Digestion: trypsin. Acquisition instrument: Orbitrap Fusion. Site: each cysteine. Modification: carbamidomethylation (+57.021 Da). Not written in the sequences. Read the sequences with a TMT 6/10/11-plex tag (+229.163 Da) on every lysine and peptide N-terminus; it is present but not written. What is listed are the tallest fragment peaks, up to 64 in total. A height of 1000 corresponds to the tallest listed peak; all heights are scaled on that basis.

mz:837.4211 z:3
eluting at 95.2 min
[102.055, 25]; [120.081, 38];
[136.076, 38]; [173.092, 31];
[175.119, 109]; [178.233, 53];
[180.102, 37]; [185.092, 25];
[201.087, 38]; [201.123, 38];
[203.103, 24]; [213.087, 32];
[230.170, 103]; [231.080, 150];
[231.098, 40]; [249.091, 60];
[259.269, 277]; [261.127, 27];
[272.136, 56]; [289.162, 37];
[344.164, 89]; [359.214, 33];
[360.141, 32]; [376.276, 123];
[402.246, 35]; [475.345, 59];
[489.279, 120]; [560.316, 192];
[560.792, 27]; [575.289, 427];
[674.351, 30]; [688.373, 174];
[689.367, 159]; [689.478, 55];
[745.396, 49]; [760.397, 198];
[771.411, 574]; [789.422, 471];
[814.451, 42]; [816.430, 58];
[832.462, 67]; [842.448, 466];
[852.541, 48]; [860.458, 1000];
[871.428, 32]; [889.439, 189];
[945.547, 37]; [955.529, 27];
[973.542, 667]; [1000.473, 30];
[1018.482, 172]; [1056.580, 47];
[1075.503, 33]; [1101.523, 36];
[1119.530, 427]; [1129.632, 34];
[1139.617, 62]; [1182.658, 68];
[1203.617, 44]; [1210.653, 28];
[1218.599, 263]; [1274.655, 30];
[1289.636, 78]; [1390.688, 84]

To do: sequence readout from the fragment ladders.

The precursor has m/z 837.4211 and charge 3+, which gives a neutral mass of 2509.241 Da.

y ions: C-terminus first, starting mass water plus a proton (19.018):
y1 175.119: +156.101 = R
y2 289.162: +114.043 = N
y3 402.246: +113.084 = L/I
y4 489.279: +87.033 = S
y5 560.316: +71.037 = A
y7 760.397: +200.081 = a gap (could be A + E, in either order)
y8 889.439: +129.042 = E
y9 1018.482: +129.043 = E
y10 1119.530: +101.048 = T
y11 1218.599: +99.069 = V
y12 1289.636: +71.037 = A
y13 1390.688: +101.052 = T
Taking the last y ion from MH+ leaves 1119.56 = a gap that this step does not resolve

With a proton (1.007) as the starting point, the b ladder from the N-terminus reads:
b1 359.214: +358.207 = E with the terminal +229.16
b3 575.289: +216.075 = a gap (could be D + T, or E + S, in either order)
b4 688.373: +113.084 = L/I
b5 789.422: +101.049 = T
b6 860.458: +71.036 = A
b7 973.542: +113.084 = L/I

Between the cleavages of b 973.542 and y 1390.688, by the precursor mass: 147.03 = M(+15.99)

These steps get as far as E[216.075 Da]LTALM(+15.99)TAVTEE[200.081 Da]ASLNR, leaving the gaps open. I and L are not distinguished.

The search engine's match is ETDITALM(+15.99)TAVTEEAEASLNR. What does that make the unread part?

TD weighs 216.075, for the gap of 216.075.
AE weighs 200.080, for the gap of 200.081.
The whole peptide comes to 2509.242 Da, against 2509.241 measured.

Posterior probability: 99%
Peak labels:
102.055 imm. E
173.092 internal TA
175.119 y1
201.087 internal EA
201.123 internal VT
203.103 internal TE-28
213.087 internal TE-18
230.170 intact tag
231.080 internal M(+15.99)T-18
231.098 internal TE
249.091 internal M(+15.99)T
261.127 internal LM(+15.99)
272.136 y2-17
289.162 y2
359.214 b1
360.141 internal TEE
402.246 y3
489.279 y4
560.316 y5
575.289 b3
688.373 b4
760.397 y7
771.411 b5-18
789.422 b5
832.462 a6
842.448 b6-18
860.458 b6
871.428 y8-18
889.439 y8
945.547 a7
955.529 b7-18
973.542 b7
1000.473 y9-18
1018.482 y9
1056.580 b8-64
1101.523 y10-18
1119.530 y10
1203.617 b9-18
1218.599 y11
1274.655 b10-18
1289.636 y12
1390.688 y13